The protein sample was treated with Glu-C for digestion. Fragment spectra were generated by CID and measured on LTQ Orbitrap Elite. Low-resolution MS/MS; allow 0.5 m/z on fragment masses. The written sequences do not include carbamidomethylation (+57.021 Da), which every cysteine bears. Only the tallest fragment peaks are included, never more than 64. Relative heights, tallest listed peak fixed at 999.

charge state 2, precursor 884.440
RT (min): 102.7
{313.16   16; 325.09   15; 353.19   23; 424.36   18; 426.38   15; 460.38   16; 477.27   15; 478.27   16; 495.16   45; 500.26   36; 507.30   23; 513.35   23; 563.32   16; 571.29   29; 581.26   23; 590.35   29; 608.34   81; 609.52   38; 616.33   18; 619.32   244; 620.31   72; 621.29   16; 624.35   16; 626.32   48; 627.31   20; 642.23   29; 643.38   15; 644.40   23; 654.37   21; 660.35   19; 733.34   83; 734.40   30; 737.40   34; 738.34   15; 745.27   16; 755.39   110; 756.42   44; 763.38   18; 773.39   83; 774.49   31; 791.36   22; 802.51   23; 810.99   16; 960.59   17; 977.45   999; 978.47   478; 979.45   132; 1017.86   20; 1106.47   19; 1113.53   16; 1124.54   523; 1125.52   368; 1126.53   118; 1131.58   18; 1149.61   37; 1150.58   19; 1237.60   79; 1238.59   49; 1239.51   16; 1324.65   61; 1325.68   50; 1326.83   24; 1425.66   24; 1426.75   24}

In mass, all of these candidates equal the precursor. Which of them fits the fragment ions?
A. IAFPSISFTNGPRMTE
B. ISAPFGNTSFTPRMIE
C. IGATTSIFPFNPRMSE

C fits best. Matching the b and y ions to the spectrum gives 2 for A, 2 for B and 12 for C.

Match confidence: near certain, 99%
Fragment matches:
  977.45 y8
  1124.54 y9
  978.47 y8 isotope
  1125.52 y9 isotope
  619.32 y5
  773.39 b8-H2O
  733.34 y6
  1237.60 y10
  620.31 y5 isotope
  1324.65 y11
  1325.68 y11 isotope
  1238.59 y10 isotope
  626.32 b7-H2O
  1149.61 b11
  774.49 b8-H2O isotope
  734.40 y6 isotope
  1425.66 y12
  1426.75 y12 isotope
  513.35 b6-H2O
  644.40 b7
  791.36 b8
  627.31 b7-H2O isotope
  1150.58 b11 isotope
  1131.58 b11-H2O